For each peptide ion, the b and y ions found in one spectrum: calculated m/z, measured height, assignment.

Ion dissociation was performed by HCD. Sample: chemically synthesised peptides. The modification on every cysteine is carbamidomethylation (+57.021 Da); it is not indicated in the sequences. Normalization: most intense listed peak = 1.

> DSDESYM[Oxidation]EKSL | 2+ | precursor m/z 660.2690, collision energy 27
132.102 0.19 = y1, 203.066 0.44 = b2, 219.134 0.52 = y2, 318.093 0.43 = b3, 347.229 0.32 = y3
393.689 0.02 = y6 2+, 437.205 0.03 = y7 2+, 447.136 0.29 = b4, 476.271 0.28 = y4, 501.726 0.03 = y8 2+
534.168 0.17 = b5, 551.206 0.05 = b9 2+, 559.240 0.08 = y9 2+, 594.722 0.09 = b10 2+, 602.756 0.04 = y10 2+
623.307 0.44 = y5, 697.231 0.07 = b6, 786.370 0.51 = y6, 844.267 0.10 = b7, 873.402 1.00 = y7
973.309 0.12 = b8, 1002.445 0.35 = y8, 1101.404 0.08 = b9, 1117.472 0.38 = y9, 1188.436 0.15 = b10

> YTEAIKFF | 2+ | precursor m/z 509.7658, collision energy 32
166.086 1.00 = y1, 265.118 0.32 = b2, 313.155 0.20 = y2, 394.161 0.08 = b3, 441.250 0.48 = y3
465.198 0.10 = b4, 554.334 0.09 = y4, 625.371 0.11 = y5, 754.413 0.10 = y6, 853.445 0.04 = b7

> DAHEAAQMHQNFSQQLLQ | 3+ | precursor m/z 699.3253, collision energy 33
147.076 1.00 = y1, 260.160 0.32 = y2, 324.130 0.19 = b3, 373.245 0.01 = y3, 453.173 0.15 = b4
496.206 0.02 = b9 2+, 524.210 0.11 = b5, 560.235 0.04 = b10 2+, 595.247 0.07 = b6, 617.257 0.18 = b11 2+
690.791 0.18 = b12 2+, 723.306 0.05 = b7, 734.307 0.12 = b13 2+, 798.336 0.14 = b14 2+, 854.346 0.07 = b8
862.366 0.16 = b15 2+, 918.908 0.02 = b16 2+, 991.405 0.02 = b9, 1119.464 0.02 = b10

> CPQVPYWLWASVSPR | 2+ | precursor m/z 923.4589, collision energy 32
258.091 0.06 = b2, 272.172 0.02 = y2, 359.204 0.03 = y3, 386.149 0.47 = b3, 485.218 0.19 = b4
545.304 0.03 = y5, 616.341 0.04 = y6, 681.354 0.02 = y11 2+, 802.421 0.08 = y7, 915.505 0.07 = y8
1101.584 0.06 = y9, 1264.647 0.04 = y10, 1361.700 1.00 = y11, 1460.769 0.07 = y12, 1588.827 0.02 = y13

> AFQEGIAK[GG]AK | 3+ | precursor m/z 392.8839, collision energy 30
147.113 0.11 = y1, 218.150 0.30 = y2, 219.113 0.14 = b2, 266.166 0.05 = y4 2+, 322.708 0.02 = y5 2+
347.171 0.07 = b3, 460.288 0.47 = y3, 476.214 0.04 = b4, 531.325 1.00 = y4, 533.235 0.11 = b5
644.409 0.08 = y5, 646.320 0.02 = b6, 701.430 0.15 = y6, 830.473 0.07 = y7

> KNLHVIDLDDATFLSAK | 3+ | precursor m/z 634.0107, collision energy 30
147.113 0.22 = y1, 218.150 0.13 = y2, 247.148 0.04 = b4 2+, 305.182 0.44 = y3, 333.695 0.05 = y6 2+
353.224 0.09 = b6 2+, 356.229 0.09 = b3, 410.737 0.43 = b7 2+, 418.266 0.38 = y4, 467.279 0.21 = b8 2+
493.288 0.23 = b4, 524.793 0.28 = b9 2+, 565.334 0.59 = y5, 582.306 0.33 = b10 2+, 592.357 0.39 = b5
617.825 0.08 = b11 2+, 666.382 1.00 = y6, 668.349 0.10 = b12 2+, 705.441 0.33 = b6, 737.419 0.53 = y7
798.425 0.05 = b14 2+, 820.468 0.83 = b7, 852.446 0.68 = y8, 933.552 0.21 = b8, 967.473 0.58 = y9
1048.579 0.17 = b9, 1080.557 0.07 = y10, 1163.605 0.08 = b10, 1195.584 0.11 = y11, 1234.643 0.05 = b11